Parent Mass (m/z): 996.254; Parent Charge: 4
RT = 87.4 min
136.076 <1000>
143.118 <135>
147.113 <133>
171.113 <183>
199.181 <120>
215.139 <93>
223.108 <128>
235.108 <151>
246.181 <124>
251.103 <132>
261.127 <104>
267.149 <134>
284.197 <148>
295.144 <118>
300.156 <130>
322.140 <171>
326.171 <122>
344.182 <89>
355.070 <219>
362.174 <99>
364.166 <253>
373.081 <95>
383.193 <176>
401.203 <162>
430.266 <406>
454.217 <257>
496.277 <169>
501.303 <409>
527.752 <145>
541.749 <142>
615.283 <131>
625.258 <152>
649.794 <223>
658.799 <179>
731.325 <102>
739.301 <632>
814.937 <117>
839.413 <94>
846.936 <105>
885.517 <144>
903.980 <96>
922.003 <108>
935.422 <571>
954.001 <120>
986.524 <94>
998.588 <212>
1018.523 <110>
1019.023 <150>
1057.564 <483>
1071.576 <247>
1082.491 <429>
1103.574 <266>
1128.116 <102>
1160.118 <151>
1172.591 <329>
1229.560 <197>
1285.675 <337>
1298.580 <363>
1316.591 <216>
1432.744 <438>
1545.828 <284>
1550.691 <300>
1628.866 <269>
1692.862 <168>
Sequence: GSDVEHNPVFFSYAIIGLETIM(+15.99)LFIDGDRIDAPSVK [0.99]
Modifications: oxidation on M22 | Formula: C181H277N43O56S | Matched intensity: 87% | Cleavages seen: 22 of 35 | Protein's organism: Homo sapiens | Order not shown by the fragments: G1-H6, P8-V9, Y13-A14, G17-L18, T20-I21, G27-D28, R29-D31, P33-S34
Identified fragments:
136.076 <1000> = imm. Y
143.118 <135> = int. IG-CO
147.113 <133> = y1
171.113 <183> = int. IG
199.181 <120> = ?
215.139 <93> = int. TI
223.108 <128> = int. SY-CO
235.108 <151> = int. FS
246.181 <124> = y2
251.103 <132> = int. SY
261.127 <104> = int. IM(+15.99)
267.149 <134> = int. FF-CO
284.197 <148> = int. IIG
295.144 <118> = int. FF
300.156 <130> = y6-NH3 2+
322.140 <171> = int. SYA
326.171 <122> = int. LET-H2O
344.182 <89> = int. LET
355.070 <219> = ?
362.174 <99> = int. TIM(+15.99)
364.166 <253> = ?
373.081 <95> = ?
383.193 <176> = ?
401.203 <162> = int. GLET
430.266 <406> = y4
454.217 <257> = ?
496.277 <169> = ?
501.303 <409> = y5
527.752 <145> = ?
541.749 <142> = b10 2+
615.283 <131> = b11 2+
625.258 <152> = b6
649.794 <223> = b12-H2O 2+
658.799 <179> = b12 2+
731.325 <102> = b13-H2O 2+
739.301 <632> = b7
814.937 <117> = y15-CH4SO 2+
839.413 <94> = ?
846.936 <105> = y15 2+
885.517 <144> = y8
903.980 <96> = ?
922.003 <108> = y17-CH4SO 2+
935.422 <571> = b9
954.001 <120> = y17 2+
986.524 <94> = y18-CH4SO 2+
998.588 <212> = ?
1018.523 <110> = y18 2+
1019.023 <150> = y18 2+ isotope
1057.564 <483> = y10
1071.576 <247> = y20-CH4SO 2+
1082.491 <429> = b10
1103.574 <266> = y20 2+
1128.116 <102> = y21-CH4SO 2+
1160.118 <151> = y21 2+
1172.591 <329> = y11
1229.560 <197> = b11
1285.675 <337> = y12
1298.580 <363> = b12-H2O
1316.591 <216> = b12
1432.744 <438> = y13
1545.828 <284> = y14
1550.691 <300> = b14
1628.866 <269> = y15-CH4SO
1692.862 <168> = y15

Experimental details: The sample derives from Homo sapiens. Conditions of this sample: clinical group: histologically normal; time: fetal; material: heart; extract: SDS-PAGE gel protein fractionation; method: gel fractionation, LTQ Orbitrap Velos; fraction: 12. The peptides result from digestion with trypsin. Fragmentation mode: HCD.